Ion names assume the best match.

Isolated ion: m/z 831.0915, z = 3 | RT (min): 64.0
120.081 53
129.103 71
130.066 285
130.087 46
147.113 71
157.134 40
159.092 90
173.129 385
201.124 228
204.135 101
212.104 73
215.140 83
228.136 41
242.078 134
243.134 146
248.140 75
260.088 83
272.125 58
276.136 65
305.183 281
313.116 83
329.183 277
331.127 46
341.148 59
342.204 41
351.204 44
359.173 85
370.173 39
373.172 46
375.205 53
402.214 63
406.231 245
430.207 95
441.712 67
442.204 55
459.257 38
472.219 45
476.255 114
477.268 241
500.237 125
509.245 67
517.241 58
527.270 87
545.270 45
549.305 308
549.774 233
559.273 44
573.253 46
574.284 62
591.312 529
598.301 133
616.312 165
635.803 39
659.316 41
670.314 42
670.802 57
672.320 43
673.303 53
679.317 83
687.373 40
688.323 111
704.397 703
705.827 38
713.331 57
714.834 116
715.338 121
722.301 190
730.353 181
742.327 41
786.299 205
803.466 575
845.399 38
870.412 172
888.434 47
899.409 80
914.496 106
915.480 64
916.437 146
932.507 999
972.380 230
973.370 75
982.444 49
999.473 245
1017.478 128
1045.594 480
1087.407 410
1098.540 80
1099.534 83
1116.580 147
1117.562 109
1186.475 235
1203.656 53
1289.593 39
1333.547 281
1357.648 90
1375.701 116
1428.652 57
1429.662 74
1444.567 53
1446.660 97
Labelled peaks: 147.113 (y1), 204.135 (y2), 305.183 (y3), 406.231 (y4), 477.268 (y5), 591.312 (y6), 704.397 (y7), 803.466 (y8), 932.507 (y9), 1045.594 (y10), 1203.656 (y12), 1375.701 (y14), 430.207 (b4), 517.241 (b5), 616.312 (b6), 730.353 (b7), 916.437 (b8), 1017.478 (b9), 1446.660 (b14), 129.103 (y1-H2O), 130.087 (y1-NH3), 459.257 (y5-H2O), 574.284 (y6-NH3), 687.373 (y7-NH3), 914.496 (y9-H2O), 915.480 (y9-NH3), 598.301 (b6-H2O), 713.331 (b7-NH3), 899.409 (b8-NH3), 999.473 (b9-H2O), 1098.540 (b10-H2O), 1099.534 (b10-NH3), 1428.652 (b14-H2O), 402.214 (a4), 888.434 (a8), 173.129 (int TV-CO), 201.124 (int TV), 212.104 (int PN), 215.140 (int IE-CO), 228.136 (int IN), 242.078 (int GDS-H2O), 243.134 (int IE), 260.088 (int GDS), 272.125 (int VGD), 331.127 (int GDSA), 342.204 (int IEV), 359.173 (int PNF), 373.172 (int TVGD), 545.270 (int PNFSV), 659.316 (int PNFSVN), 120.081 (imm F), 159.092 (imm W), 1429.662 (b14-H2O iso1)
Proposed sequence: APNFSVNWTVGDSAIEVINATTGK
Chance of being right: 99%
Modifications: none | Protein: Double-stranded RNA-specific editase 1 (ADARB1, P78563) | Location: 635-658 | Taxon: Homo sapiens | Observed mass: 2490.253 Da | Residues whose order the peaks leave open: A1-F4, G11-D12, S13-A14

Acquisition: Sample species: Homo sapiens. Peptides were produced with trypsin as the protease. Note that fragmentation was by HCD.